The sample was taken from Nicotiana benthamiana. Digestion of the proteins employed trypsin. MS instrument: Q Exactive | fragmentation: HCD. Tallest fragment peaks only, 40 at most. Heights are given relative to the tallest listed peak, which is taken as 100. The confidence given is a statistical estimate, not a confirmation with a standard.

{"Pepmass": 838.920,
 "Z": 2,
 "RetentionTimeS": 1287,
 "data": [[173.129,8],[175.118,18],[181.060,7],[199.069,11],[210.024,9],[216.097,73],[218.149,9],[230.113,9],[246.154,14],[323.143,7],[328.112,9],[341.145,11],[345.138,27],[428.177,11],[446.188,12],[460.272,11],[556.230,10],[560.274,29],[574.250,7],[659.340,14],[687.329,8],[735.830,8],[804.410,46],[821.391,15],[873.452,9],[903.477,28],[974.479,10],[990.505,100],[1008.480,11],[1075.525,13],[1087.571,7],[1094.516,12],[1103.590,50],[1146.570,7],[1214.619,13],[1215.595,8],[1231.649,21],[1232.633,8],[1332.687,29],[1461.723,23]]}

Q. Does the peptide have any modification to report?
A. Modifications to report: none.

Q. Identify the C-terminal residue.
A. That is lysine (K).

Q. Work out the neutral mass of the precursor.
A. 1675.825 Da = 2 × (m/z − 1.00728).

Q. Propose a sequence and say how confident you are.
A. SQETQLSVSQEELAK - secure, 99%

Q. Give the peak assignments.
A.
218.149 y2
460.272 y4
804.410 y7
903.477 y8
990.505 y9
1103.590 y10
1231.649 y11
1332.687 y12
1461.723 y13
216.097 b2
345.138 b3
446.188 b4
574.250 b5
687.329 b6
1214.619 y11-17
199.069 b2-17
328.112 b3-17
428.177 b4-18
556.230 b5-18
230.113 internal-TQ

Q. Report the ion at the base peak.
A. You are looking at y9 at m/z 990.505, which corresponds to the last 9 residues (SVSQEELAK), charge 1+.

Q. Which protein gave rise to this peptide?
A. LOW QUALITY PROTEIN: myosin heavy chain, cardiac muscle isoform (LOC104250097, A0A1U7YLK7, Nicotiana sylvestris), residues 383 to 397; number of other genes with the same peptide: 1.

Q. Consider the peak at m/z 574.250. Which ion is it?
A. At m/z 574.250 the ion is b5, which denotes the first 5 residues (SQETQ), charge 1+.

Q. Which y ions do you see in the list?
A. y2, y4, y7, y8, y9, y10, y11, y12 and y13.